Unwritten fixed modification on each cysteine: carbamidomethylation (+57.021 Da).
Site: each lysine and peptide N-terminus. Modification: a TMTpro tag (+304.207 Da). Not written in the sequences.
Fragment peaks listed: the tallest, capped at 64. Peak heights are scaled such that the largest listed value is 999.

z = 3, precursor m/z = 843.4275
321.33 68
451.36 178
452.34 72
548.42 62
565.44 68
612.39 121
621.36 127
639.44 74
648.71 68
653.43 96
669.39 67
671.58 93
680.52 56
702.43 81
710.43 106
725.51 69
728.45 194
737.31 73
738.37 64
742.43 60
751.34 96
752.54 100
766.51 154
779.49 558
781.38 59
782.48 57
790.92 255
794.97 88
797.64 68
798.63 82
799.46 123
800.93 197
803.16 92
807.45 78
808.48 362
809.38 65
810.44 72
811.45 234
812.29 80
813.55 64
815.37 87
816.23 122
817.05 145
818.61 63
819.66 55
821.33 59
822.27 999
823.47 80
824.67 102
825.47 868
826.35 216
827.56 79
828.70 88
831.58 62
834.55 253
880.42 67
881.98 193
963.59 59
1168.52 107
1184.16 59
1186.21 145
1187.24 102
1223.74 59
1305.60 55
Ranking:
1. EM(+15.99)ETLEDHPVFNPAM(+15.99)K: secure
Mods: oxidation on M2 and oxidation on M15
Mass error: +0.9 ppm
Explained intensity: 22%
Bonds covered: 10 of 15
Organism: Homo sapiens
Measured neutral mass: 2527.261 Da
Residues whose order the peaks leave open: E1-E3, E6-D7, P9-V10, A14-M15
Peak assignments:
811.45: b4
881.98: b12 2+
451.36: y1
766.51: y4
816.23: b11-H2O 2+
612.39: y8 2+
1168.52: b7
710.43: b3
751.34: b10 2+
653.43: b8 2+
803.16: y11 2+
812.29: b4 M+1
452.34: y1 M+1
669.39: y3
880.42: y5
742.43: b10-H2O 2+
1223.74: y8
1305.60: b8

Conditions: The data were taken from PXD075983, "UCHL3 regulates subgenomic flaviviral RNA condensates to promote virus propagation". Sample: Homo sapiens. Conditions of this sample: strain: HEK293; material: streptavidin pulldown of cell lysate; extract: biotinylated proteins (BASU proximity labelling, streptavidin enrichment); mixed conditions: ZIKV sfRNA-BoxB or control RNA motif, Zika virus or mock infection. Digestion protease: trypsin. The peptide ions were fragmented by CID; the mass spectrometer was Q Exactive HF. The fragment scans are low resolution (about ±0.5 m/z).